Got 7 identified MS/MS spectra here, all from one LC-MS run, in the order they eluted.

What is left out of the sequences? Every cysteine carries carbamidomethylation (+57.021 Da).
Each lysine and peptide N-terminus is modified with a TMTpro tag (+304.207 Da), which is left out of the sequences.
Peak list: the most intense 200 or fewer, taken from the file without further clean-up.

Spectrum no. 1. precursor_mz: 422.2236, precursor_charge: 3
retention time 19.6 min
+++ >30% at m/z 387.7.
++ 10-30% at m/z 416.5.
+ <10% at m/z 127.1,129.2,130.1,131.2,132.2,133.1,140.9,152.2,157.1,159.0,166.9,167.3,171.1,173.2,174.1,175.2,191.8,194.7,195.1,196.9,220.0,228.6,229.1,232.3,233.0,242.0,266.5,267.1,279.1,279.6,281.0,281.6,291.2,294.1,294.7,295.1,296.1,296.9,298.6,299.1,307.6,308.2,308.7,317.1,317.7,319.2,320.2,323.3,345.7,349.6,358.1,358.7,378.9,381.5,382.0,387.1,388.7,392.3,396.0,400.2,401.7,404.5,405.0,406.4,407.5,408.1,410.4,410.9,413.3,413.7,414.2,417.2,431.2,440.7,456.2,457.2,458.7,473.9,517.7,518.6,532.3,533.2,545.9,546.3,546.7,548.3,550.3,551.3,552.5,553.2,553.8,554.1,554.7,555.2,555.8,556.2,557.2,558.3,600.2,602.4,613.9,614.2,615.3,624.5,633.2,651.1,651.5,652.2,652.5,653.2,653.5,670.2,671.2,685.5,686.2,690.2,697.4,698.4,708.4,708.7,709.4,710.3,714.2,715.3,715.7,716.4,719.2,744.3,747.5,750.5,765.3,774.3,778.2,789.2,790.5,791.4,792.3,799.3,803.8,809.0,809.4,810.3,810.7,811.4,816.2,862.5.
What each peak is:
| m/z | ion |
|---|---|
| 405.0 | b6^2 |
| 416.5 | prec-18^3 |
Best candidate: GSTTGTHSGR (prob. 90%)
Molecular formula: C44[13C]7H86N16[15N]2O19
Precursor error: -0.2 ppm
Share of listed intensity explained: 8%

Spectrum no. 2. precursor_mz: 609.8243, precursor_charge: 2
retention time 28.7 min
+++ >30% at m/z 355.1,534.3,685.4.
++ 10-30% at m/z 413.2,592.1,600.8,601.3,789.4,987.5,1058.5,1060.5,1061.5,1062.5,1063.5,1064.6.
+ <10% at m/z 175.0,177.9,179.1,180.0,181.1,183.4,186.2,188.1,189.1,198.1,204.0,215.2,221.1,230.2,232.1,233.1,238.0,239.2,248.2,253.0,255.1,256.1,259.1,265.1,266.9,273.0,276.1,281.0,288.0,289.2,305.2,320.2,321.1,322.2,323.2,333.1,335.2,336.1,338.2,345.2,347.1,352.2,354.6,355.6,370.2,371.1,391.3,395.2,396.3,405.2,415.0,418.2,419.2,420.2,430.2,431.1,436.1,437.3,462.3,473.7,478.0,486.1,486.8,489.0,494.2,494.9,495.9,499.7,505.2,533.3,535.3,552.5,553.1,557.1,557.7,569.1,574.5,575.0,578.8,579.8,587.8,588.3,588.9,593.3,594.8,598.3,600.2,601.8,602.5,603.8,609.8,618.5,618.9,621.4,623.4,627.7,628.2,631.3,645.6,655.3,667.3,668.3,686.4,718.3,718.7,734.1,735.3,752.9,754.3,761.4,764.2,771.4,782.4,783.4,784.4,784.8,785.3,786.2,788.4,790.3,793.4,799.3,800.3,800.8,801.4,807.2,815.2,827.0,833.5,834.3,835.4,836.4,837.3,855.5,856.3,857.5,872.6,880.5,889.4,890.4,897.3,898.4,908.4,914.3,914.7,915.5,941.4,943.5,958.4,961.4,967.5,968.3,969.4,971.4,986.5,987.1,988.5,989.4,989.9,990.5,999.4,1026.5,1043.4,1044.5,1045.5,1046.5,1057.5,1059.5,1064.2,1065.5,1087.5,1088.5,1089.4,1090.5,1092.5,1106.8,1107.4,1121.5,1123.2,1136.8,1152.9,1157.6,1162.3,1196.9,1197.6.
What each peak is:
| m/z | ion |
|---|---|
| 430.2 | y4 |
| 598.3 | y6 |
| 685.4 | y7 |
| 800.3 | y8 |
| 419.2 | b1 |
| 534.3 | b2 |
| 621.4 | b3 |
| 789.4 | b5 |
| 1044.5 | b8 |
| 413.2 | y4-17 |
| 667.3 | y7-18 |
| 593.3 | a3 |
| 761.4 | a5 |
| 600.8 | prec-18^2 |
| 420.2 | b1 iso1 |
| 431.1 | y4 iso1 |
| 535.3 | b2 iso1 |
| 668.3 | y7-18 iso1 |
| 686.4 | y7 iso1 |
| 790.3 | b5 iso1 |
| 1045.5 | b8 iso1 |
Best candidate: NDSPAPGTR (prob. 98%)
Molecular formula: C44[13C]7H84N14[15N]2O18
Precursor error: +1.3 ppm
Share of listed intensity explained: 42%

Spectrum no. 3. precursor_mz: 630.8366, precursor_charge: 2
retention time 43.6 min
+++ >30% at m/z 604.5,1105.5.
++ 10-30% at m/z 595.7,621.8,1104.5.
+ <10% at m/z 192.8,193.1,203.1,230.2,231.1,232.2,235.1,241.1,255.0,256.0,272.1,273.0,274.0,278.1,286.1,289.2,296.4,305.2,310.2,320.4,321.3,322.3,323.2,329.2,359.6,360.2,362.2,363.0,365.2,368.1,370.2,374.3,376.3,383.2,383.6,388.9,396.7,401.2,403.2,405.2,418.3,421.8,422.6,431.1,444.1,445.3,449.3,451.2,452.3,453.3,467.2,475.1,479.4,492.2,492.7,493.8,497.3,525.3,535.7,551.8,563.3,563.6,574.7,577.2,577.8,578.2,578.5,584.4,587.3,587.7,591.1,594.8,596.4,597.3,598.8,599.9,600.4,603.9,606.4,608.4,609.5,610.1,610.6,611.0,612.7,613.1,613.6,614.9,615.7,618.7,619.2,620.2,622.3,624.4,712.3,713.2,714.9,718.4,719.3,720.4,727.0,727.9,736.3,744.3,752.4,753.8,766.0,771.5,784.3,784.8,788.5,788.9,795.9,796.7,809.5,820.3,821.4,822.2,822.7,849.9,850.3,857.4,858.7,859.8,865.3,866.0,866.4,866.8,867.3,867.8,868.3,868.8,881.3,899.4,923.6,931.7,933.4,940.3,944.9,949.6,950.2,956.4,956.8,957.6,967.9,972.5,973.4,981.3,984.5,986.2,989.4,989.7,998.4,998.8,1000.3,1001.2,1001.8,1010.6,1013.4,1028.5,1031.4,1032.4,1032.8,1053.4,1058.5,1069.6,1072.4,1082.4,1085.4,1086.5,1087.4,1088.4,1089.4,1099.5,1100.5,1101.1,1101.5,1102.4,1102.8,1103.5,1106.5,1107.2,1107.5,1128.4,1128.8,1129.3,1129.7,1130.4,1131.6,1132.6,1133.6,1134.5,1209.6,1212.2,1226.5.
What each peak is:
| m/z | ion |
|---|---|
| 525.3 | b2 |
| 624.4 | b3 |
| 752.4 | b4 |
| 809.5 | b5 |
| 972.5 | b6 |
| 1086.5 | b7 |
| 606.4 | b3-18 |
| 596.4 | a3 |
| 621.8 | prec-18^2 |
| 973.4 | b6 iso1 |
| 1087.4 | b7 iso1 |
Best candidate: GYVQGYNR (prob. 90%)
Molecular formula: C50[13C]7H86N14[15N]2O16
Precursor error: +0.3 ppm
Share of listed intensity explained: 10%

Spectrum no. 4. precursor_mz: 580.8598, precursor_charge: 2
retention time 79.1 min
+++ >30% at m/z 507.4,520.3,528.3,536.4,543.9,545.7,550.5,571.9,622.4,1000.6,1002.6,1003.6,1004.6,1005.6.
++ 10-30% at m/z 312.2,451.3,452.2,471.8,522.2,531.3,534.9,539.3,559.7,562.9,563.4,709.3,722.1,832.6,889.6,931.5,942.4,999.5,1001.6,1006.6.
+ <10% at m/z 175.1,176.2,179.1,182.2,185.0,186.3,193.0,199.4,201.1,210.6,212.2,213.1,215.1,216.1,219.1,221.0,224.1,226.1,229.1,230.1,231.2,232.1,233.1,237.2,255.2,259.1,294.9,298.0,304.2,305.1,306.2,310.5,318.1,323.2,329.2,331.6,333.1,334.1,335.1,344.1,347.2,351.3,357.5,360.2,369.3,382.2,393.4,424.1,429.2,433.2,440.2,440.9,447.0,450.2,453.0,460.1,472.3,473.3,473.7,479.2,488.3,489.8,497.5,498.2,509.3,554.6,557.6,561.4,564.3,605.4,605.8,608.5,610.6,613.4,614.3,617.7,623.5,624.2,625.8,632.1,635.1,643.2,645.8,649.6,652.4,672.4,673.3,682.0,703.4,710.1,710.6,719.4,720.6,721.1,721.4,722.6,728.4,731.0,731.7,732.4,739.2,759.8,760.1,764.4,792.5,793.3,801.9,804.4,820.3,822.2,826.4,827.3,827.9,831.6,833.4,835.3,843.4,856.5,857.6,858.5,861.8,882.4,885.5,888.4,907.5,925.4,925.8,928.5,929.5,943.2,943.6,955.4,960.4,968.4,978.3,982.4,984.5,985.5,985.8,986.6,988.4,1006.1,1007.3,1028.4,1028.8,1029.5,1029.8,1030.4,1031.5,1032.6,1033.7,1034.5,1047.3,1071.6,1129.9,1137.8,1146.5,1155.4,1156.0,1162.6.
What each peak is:
| m/z | ion |
|---|---|
| 329.2 | y3 |
| 539.3 | y5 |
| 652.4 | y6 |
| 709.3 | y7 |
| 452.2 | b1 |
| 509.3 | b2 |
| 622.4 | b3 |
| 719.4 | b4 |
| 832.6 | b5 |
| 889.6 | b6 |
| 986.6 | b7 |
| 255.2 | y2-17 |
| 312.2 | y3-17 |
| 522.2 | y5-17 |
| 571.9 | prec-18^2 |
| 453.0 | b1 iso1 |
| 623.5 | b3 iso1 |
| 833.4 | b5 iso1 |
Best candidate: FGLPLGPR (prob. 90%)
Molecular formula: C49[13C]7H90N12[15N]2O12
Precursor error: +1.1 ppm
Share of listed intensity explained: 15%

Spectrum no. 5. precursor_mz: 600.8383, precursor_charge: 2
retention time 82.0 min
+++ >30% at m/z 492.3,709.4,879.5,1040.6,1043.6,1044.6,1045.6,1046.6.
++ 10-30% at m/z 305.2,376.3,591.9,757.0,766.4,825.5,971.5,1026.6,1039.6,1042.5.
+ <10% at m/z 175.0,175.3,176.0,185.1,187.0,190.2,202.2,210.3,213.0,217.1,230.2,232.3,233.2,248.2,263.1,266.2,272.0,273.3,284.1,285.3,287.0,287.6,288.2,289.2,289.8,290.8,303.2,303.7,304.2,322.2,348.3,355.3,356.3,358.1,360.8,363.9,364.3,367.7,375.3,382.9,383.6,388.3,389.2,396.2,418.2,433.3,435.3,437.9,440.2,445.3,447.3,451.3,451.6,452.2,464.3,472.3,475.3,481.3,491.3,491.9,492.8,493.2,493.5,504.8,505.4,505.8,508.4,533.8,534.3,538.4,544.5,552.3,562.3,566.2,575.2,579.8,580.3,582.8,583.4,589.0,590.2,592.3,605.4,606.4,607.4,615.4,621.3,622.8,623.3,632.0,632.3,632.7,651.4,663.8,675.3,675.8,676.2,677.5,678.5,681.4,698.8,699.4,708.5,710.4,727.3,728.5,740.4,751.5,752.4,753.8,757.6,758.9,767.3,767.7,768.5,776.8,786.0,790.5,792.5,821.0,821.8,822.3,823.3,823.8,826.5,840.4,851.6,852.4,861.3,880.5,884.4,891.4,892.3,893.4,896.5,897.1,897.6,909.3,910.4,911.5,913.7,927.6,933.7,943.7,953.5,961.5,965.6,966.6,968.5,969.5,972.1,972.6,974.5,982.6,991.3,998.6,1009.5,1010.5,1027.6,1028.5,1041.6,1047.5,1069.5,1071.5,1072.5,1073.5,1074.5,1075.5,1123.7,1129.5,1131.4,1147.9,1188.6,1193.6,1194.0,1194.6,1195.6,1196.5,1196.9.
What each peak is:
| m/z | ion |
|---|---|
| 492.3 | y4 |
| 768.5 | y6 |
| 825.5 | y7 |
| 376.3 | b1 |
| 433.3 | b2 |
| 580.3 | b3 |
| 709.4 | b4 |
| 766.4 | b5 |
| 879.5 | b6 |
| 1026.6 | b7 |
| 305.2 | y2-17 |
| 418.2 | y3-17 |
| 475.3 | y4-17 |
| 348.3 | a1 |
| 552.3 | a3 |
| 851.6 | a6 |
| 591.9 | prec-18^2 |
| 710.4 | b4 iso1 |
| 767.3 | b5 iso1 |
| 826.5 | y7 iso1 |
| 880.5 | b6 iso1 |
| 1027.6 | b7 iso1 |
Best candidate: AGFEGLFR (prob. 99%)
Molecular formula: C50[13C]7H86N12[15N]2O14
Precursor error: -0.3 ppm
Share of listed intensity explained: 28%

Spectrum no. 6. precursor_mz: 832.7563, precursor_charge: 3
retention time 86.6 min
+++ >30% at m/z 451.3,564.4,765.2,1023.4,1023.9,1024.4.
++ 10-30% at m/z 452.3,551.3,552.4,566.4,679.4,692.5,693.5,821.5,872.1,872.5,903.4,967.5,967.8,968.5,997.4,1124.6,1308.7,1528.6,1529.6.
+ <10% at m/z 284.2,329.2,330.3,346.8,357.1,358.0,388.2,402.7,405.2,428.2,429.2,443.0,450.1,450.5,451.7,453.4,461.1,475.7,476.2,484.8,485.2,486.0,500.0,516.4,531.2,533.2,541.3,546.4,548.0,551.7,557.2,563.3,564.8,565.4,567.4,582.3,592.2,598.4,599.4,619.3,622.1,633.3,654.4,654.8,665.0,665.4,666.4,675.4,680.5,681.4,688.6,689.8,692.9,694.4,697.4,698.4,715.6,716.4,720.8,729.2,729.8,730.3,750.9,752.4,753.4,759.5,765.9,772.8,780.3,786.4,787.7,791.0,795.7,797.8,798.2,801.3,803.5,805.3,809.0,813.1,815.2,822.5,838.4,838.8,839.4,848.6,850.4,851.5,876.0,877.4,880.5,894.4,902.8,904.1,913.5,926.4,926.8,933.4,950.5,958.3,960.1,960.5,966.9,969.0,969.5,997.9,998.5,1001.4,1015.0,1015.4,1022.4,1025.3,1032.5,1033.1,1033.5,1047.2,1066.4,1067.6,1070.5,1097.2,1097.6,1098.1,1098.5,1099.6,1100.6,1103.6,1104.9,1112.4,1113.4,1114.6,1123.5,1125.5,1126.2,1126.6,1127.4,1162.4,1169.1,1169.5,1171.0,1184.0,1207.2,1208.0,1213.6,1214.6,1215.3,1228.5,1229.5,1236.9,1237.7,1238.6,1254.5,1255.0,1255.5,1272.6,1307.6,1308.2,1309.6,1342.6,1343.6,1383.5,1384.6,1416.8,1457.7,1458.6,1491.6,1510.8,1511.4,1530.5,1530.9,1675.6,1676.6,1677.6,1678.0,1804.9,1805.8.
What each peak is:
| m/z | ion |
|---|---|
| 451.3 | y1 |
| 564.4 | y2 |
| 692.5 | y3 |
| 821.5 | y4 |
| 968.5 | y5 |
| 692.9 | y9^2 |
| 551.3 | b2 |
| 679.4 | b3 |
| 850.4 | b5 |
| 997.4 | b6 |
| 1457.7 | b10 |
| 729.8 | b10^2 |
| 1528.6 | b11 |
| 765.2 | b11^2 |
| 1675.6 | b12 |
| 838.4 | b12^2 |
| 966.9 | b14^2 |
| 1023.9 | b15^2 |
| 675.4 | y3-17 |
| 803.5 | y4-18 |
| 872.1 | y12-18^2 |
| 822.5 | y4 iso1 |
| 1458.6 | b10 iso1 |
| 1676.6 | b12 iso1 |
Best candidate: FVQGNFDDDDAFEQLK (prob. 99%)
Molecular formula: C100[13C]14H168N22[15N]4O36
Precursor error: +0.2 ppm
Share of listed intensity explained: 34%

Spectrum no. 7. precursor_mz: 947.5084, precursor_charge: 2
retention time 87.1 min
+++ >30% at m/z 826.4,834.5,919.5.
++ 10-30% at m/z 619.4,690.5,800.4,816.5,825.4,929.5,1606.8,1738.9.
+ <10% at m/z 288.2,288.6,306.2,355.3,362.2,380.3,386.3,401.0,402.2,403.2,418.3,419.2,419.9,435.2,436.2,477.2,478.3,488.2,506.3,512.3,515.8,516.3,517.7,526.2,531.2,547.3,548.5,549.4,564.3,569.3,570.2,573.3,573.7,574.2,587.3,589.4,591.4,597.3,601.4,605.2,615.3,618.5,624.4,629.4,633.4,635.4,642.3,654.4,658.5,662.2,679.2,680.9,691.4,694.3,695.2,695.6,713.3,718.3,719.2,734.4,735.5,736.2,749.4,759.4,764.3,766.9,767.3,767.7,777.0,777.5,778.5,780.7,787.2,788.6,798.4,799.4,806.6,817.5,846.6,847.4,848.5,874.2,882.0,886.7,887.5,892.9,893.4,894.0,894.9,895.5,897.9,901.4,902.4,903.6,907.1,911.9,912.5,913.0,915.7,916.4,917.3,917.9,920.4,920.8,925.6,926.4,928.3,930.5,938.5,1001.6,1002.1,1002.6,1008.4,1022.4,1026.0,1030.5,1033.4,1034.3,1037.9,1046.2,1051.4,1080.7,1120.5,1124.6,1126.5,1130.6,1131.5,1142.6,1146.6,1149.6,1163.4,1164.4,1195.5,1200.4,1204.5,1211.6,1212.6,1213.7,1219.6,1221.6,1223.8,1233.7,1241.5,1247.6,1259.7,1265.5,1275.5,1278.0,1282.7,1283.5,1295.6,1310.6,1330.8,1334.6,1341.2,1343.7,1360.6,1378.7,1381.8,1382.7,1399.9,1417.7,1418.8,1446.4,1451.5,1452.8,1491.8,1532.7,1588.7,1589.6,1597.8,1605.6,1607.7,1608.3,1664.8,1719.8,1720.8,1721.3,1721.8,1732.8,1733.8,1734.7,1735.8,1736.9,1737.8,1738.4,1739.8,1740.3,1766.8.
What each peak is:
| m/z | ion |
|---|---|
| 288.2 | y2 |
| 1001.6 | y9 |
| 1130.6 | y10 |
| 1417.7 | y13 |
| 477.2 | b2 |
| 764.3 | b5 |
| 893.4 | b6 |
| 1606.8 | b13 |
| 825.4 | y7-18 |
| 826.4 | y7-17 |
| 938.5 | prec-18^2 |
| 478.3 | b2 iso1 |
| 1131.5 | y10 iso1 |
| 1418.8 | y13 iso1 |
| 1607.7 | b13 iso1 |
Best candidate: GDSAEEGTLTLLDLR (prob. 99%)
Molecular formula: C74[13C]7H137N19[15N]2O30
Precursor error: +0.4 ppm
Share of listed intensity explained: 23%

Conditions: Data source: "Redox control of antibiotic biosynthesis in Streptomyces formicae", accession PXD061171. Sample: Streptomyces formicae. Conditions of this sample: material: whole-cell biomass; medium: SFM agar; time: 5 days growth. Protease for the digest: trypsin. MS2 spectra: CID, acquired on Orbitrap Eclipse. MS2 resolution: low (0.5 m/z tolerance).